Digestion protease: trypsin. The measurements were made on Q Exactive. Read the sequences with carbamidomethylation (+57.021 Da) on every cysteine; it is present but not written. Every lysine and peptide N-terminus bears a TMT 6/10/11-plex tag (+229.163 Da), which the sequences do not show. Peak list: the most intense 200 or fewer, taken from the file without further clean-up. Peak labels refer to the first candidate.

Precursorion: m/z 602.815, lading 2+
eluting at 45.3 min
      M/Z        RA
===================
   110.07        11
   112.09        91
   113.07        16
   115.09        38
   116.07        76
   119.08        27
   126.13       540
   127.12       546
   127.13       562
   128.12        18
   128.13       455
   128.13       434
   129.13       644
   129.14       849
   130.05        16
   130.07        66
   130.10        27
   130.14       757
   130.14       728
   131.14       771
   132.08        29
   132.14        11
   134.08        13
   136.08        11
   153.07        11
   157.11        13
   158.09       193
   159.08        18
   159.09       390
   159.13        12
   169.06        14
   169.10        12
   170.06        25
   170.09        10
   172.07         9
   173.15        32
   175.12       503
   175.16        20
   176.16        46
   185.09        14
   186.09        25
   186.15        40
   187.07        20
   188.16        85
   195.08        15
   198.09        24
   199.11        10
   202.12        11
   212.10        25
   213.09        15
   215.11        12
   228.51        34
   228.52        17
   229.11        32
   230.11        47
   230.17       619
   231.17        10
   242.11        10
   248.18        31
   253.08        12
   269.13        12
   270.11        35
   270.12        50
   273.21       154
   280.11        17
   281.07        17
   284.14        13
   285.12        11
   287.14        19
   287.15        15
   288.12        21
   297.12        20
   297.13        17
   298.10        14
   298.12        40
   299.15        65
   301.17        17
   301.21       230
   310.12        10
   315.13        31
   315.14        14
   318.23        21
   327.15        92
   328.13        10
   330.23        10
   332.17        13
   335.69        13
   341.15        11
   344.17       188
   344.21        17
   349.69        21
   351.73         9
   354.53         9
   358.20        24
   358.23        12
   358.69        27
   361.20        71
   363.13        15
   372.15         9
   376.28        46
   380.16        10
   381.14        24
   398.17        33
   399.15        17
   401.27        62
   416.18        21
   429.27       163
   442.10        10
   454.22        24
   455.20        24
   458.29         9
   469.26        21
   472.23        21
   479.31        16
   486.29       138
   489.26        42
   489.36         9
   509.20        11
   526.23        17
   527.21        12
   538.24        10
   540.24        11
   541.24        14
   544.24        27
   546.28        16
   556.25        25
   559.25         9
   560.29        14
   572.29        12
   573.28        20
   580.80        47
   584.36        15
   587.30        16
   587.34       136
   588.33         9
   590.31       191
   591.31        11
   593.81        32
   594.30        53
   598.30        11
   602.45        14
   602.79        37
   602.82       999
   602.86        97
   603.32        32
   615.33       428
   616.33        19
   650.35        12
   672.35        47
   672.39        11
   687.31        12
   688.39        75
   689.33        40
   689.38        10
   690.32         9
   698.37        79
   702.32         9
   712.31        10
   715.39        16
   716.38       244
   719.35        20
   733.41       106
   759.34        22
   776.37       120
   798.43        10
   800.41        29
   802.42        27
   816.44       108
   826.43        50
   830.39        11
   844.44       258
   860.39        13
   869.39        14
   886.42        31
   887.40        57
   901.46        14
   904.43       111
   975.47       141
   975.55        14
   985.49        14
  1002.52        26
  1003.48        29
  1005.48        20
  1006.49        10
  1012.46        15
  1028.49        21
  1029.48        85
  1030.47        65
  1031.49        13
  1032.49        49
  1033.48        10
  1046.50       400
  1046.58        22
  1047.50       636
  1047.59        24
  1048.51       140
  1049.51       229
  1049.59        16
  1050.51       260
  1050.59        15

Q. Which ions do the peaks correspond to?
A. 112.09 (imm(R-NH3)), 126.13 (reporter ion), 127.12 (reporter ion), 127.13 (reporter ion), 128.12 (reporter ion), 128.13 (reporter ion), 128.13 (reporter ion), 129.13 (reporter ion), 129.14 (reporter ion), 130.14 (reporter ion), 130.14 (reporter ion), 131.14 (reporter ion), 132.14 (reporter ion M+1), 157.11 (y1-H2O), 158.09 (y1-NH3), 159.08 (int GE-CO), 159.09 (imm(W)), 169.06 (int GE-H2O), 175.12 (y1), 186.09 (int QG), 187.07 (int GE), 202.12 (int TQ-CO), 212.10 (int TQ-H2O), 230.11 (int TQ), 230.17 (tag ion), 231.17 (tag ion M+1), 270.11 (int GET-H2O), 273.21 (a1), 287.15 (int QW-CO), 288.12 (int GET), 297.12 (int QGE-H2O), 301.21 (b1), 315.13 (int QGE), 315.14 (int QW), 344.17 (y2-NH3), 361.20 (y2), 401.27 (a2), 416.18 (int QGET), 429.27 (b2), 458.29 (a3), 469.26 (b3-NH3), 472.23 (y3-NH3), 486.29 (b3), 489.26 (y3), 572.29 (y4-H2O), 573.28 (y4-NH3), 587.34 (a4), 588.33 (a4 M+1), 590.31 (y4), 591.31 (y4 M+1), 593.81 (p-H2O²⁺), 594.30 (p-NH3²⁺), 598.30 (b4-NH3), 602.82 (p²⁺), 603.32 (p²⁺ M+1), 615.33 (b4), 616.33 (b4 M+1), 688.39 (a5), 698.37 (b5-H2O), 702.32 (y5-NH3), 716.38 (b5), 719.35 (y5), 759.34 (y6-NH3), 776.37 (y6), 816.44 (a6), 826.43 (b6-H2O), 844.44 (b6), 886.42 (y7-H2O), 887.40 (y7-NH3), 904.43 (y7)

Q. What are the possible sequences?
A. AQGETQWR
Conf.: near certain